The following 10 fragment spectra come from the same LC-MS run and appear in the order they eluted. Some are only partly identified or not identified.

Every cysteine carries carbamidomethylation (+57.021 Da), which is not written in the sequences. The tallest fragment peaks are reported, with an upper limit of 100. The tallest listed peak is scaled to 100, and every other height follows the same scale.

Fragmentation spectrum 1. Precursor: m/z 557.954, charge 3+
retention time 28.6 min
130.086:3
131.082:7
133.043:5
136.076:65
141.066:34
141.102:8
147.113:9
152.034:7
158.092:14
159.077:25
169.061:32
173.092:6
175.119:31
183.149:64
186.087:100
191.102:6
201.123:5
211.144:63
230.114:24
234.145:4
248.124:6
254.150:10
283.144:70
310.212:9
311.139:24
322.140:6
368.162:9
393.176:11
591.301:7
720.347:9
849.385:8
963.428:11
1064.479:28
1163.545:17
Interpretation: ANLPLVTNEECQKR (confidence 99%)
Molecular formula: C69H118N22O24S; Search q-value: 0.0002; Precursor neutral mass: 1670.840 Da
Ions assigned:
  133.043 immonium C(cam)
  158.092 a2
  169.061 b2-NH3
  175.119 y1
  186.087 b2
  310.212 int(PLV)
  591.301 y4
  720.347 y5
  849.385 y6
  963.428 y7
  1064.479 y8
  1163.545 y9

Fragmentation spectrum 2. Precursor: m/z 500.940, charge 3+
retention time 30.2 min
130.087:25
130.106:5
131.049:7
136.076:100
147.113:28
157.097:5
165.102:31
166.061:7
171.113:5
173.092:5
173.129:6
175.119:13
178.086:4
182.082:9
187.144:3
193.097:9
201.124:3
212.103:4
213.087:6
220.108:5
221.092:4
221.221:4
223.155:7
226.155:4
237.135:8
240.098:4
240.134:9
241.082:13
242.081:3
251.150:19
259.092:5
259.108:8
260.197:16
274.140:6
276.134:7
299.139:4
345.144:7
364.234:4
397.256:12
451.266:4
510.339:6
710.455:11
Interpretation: FQEEEKSLLHLK (confidence 95%)
Molecular formula: C68H109N17O21; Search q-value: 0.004; Precursor neutral mass: 1499.798 Da
Ions assigned:
  130.087 y1-NH3
  147.113 y1
  259.108 b2-NH3
  260.197 y2
  276.134 b2
  364.234 int(LLH)
  397.256 y3
  451.266 int(SLLH)
  510.339 y4
  710.455 y6

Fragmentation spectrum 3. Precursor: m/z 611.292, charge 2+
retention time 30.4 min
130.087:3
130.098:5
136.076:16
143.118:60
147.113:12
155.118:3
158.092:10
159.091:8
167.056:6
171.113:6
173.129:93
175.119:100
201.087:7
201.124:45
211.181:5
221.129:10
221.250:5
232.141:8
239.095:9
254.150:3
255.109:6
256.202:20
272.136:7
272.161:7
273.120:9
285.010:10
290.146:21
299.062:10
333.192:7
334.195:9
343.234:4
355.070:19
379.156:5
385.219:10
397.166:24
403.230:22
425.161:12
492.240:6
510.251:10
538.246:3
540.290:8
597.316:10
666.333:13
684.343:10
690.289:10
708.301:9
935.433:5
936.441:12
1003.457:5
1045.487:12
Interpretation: no reliable match
Precursor neutral mass: 1220.569 Da

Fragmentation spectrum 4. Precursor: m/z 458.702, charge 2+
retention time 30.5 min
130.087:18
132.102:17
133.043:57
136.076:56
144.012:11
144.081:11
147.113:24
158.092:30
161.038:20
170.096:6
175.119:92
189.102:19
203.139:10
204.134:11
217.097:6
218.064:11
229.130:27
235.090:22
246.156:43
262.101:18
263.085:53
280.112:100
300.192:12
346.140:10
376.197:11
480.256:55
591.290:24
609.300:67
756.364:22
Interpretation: no peptide assigned
Precursor neutral mass: 915.389 Da

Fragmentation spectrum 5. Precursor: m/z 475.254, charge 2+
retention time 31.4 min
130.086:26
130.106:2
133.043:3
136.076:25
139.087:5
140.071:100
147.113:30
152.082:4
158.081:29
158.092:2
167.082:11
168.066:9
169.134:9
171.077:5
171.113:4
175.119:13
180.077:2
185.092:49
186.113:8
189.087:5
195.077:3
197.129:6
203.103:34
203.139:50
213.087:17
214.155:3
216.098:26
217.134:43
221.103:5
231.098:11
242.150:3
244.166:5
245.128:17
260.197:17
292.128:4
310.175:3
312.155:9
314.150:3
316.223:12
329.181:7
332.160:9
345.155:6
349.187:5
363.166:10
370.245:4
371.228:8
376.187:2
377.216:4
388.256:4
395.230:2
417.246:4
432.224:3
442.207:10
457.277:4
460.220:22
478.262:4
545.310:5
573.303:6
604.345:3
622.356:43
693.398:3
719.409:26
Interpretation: ETPFSQIK (confidence 85%)
Molecular formula: C43H68N10O14; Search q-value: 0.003; Precursor neutral mass: 948.493 Da
Ions assigned:
  130.086 y1-NH3
  147.113 y1
  203.103 a2
  213.087 b2-H2O
  231.098 b2
  260.197 y2
  314.150 int(PFS-H2O)
  329.181 int(SQI)
  332.160 int(PFS)
  345.155 int(FSQ-H2O)
  363.166 int(FSQ)
  370.245 y3-H2O
  371.228 y3-NH3
  388.256 y3
  457.277 y4-H2O
  460.220 int(PFSQ)
  573.303 int(PFSQI)
  604.345 y5-H2O
  622.356 y5
  719.409 y6

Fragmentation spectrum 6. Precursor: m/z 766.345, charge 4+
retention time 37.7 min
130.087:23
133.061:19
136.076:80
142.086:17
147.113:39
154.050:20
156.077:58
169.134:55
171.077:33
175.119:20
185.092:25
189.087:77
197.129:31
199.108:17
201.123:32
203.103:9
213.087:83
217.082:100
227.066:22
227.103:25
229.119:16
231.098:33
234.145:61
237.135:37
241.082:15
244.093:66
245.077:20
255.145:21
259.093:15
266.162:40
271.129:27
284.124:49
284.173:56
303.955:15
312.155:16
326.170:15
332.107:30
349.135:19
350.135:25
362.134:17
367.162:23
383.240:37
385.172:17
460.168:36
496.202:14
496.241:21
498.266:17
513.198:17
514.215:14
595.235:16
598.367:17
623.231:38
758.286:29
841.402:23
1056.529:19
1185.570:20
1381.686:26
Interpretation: SEDQYPDATEEDLTSPVESKDIDDVHK (confidence 90%)
Molecular formula: C128H196N32O55; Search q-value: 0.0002; Precursor neutral mass: 3061.351 Da
Ions assigned:
  130.087 y1-NH3
  136.076 immonium Y
  147.113 y1
  189.087 a2
  217.082 b2
  266.162 y2-H2O
  284.124 int(PDA)
  284.173 y2
  326.170 int(PVE)
  332.107 b3
  383.240 y3
  385.172 int(PDAT)
  460.168 b4
  498.266 y4
  514.215 int(PDATE)
  595.235 a5
  623.231 b5
  841.402 y7
  1056.529 y9
  1185.570 y10
  1381.686 y12

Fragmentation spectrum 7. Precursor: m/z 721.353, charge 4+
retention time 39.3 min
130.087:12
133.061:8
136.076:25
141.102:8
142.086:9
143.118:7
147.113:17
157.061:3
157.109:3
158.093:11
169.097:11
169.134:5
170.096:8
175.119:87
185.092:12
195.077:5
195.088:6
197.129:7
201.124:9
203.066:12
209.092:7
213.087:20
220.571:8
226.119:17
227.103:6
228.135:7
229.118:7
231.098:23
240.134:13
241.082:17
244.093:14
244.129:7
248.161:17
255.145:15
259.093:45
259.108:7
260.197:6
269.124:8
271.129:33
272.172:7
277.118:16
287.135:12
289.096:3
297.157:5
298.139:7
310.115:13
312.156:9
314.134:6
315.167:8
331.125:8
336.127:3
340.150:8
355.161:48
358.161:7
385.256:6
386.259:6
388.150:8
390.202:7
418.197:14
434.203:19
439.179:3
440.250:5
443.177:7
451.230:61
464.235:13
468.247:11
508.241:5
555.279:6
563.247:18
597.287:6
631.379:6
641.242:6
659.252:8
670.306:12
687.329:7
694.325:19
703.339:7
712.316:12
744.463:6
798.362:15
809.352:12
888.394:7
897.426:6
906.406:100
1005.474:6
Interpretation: unknown
Precursor neutral mass: 2881.383 Da

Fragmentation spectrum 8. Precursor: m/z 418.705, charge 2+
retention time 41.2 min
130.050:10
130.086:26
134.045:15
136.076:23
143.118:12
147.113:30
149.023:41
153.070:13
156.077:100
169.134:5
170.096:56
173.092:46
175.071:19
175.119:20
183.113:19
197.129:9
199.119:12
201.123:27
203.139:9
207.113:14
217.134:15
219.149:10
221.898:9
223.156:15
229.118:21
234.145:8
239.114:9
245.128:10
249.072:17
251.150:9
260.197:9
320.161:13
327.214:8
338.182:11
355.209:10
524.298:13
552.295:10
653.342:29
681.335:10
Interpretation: no confident match
Precursor neutral mass: 835.395 Da

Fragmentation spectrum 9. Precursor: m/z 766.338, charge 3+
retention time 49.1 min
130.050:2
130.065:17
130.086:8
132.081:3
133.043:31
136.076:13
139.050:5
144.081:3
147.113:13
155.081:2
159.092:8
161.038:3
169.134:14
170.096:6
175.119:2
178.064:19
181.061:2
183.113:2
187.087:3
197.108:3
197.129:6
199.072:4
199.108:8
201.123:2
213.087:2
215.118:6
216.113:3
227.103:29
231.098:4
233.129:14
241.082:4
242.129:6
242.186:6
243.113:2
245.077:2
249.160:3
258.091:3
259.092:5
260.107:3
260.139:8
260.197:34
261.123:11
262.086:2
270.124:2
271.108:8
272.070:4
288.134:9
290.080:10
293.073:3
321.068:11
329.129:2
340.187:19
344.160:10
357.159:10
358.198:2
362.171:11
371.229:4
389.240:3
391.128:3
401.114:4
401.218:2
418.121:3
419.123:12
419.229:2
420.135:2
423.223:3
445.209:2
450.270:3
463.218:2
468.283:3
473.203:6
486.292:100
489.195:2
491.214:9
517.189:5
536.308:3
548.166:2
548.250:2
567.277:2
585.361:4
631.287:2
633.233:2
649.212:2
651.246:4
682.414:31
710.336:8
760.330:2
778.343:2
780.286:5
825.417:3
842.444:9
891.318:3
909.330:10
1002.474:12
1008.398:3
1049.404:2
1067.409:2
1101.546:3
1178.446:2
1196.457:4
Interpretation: WTPYTECEEVCCPVPELK (confidence 99%)
Molecular formula: C100H149N23O33S3; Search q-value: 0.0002; Precursor neutral mass: 2295.992 Da
Ions assigned:
  130.086 y1-NH3
  133.043 immonium C(cam)
  136.076 immonium Y
  147.113 y1
  159.092 immonium W
  242.186 y2-H2O
  260.139 a2
  260.197 y2
  270.124 b2-H2O
  288.134 b2
  340.187 int(PEL)
  344.160 int(TPY-H2O)
  357.159 int(CPV)
  362.171 int(TPY)
  371.229 y3-H2O
  389.240 y3
  391.128 int(TEC)
  401.114 int(ECE-H2O)
  418.121 int(CCP)
  419.123 int(ECE)
  420.135 int(VCC)
  423.223 int(PVPE)
  463.218 int(TPYT)
  468.283 y4-H2O
  486.292 y4
  491.214 int(PYTE)
  517.189 int(VCCP)
  536.308 int(PVPEL)
  548.166 int(ECEE)
  548.250 b4
  585.361 y5
  631.287 b5-H2O
  651.246 int(PYTEC)
  682.414 y6
  760.330 y12++
  778.343 b6
  780.286 int(PYTECE)
  825.417 y7-NH3
  842.444 y7
  1002.474 y8
  1049.404 b8-H2O
  1067.409 b8
  1101.546 y9
  1178.446 b9-H2O
  1196.457 b9

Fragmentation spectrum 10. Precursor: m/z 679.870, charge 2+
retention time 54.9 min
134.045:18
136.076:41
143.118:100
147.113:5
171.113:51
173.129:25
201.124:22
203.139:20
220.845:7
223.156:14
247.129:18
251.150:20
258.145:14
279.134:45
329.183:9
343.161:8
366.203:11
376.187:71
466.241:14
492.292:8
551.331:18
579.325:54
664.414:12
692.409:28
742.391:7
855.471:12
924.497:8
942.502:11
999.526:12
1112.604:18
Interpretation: LSGALHIYSLGLD (confidence 98%)
Molecular formula: C62H99N15O19; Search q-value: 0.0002; Precursor neutral mass: 1357.725 Da
Ions assigned:
  134.045 y1
  136.076 immonium Y
  173.129 a2
  201.124 b2
  247.129 y2
  258.145 b3
  329.183 b4
  551.331 a6
  579.325 b6
  664.414 a7
  692.409 b7
  855.471 b8
  924.497 b9-H2O
  942.502 b9
  1112.604 b11

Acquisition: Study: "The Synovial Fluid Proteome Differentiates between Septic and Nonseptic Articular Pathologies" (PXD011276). The sample is from Equus caballus. The study profiles the equine synovial fluid proteome to find protein markers that separate septic from non-septic joint disease, and osteoarthritis from osteochondrosis. Synovial fluid from clinically diagnosed horses and from healthy abattoir joints was compared by label-free quantitative proteomics. The runs here cover the healthy, osteoarthritis and osteochondrosis groups. Protease used: trypsin. Analysis was carried out on Q Exactive.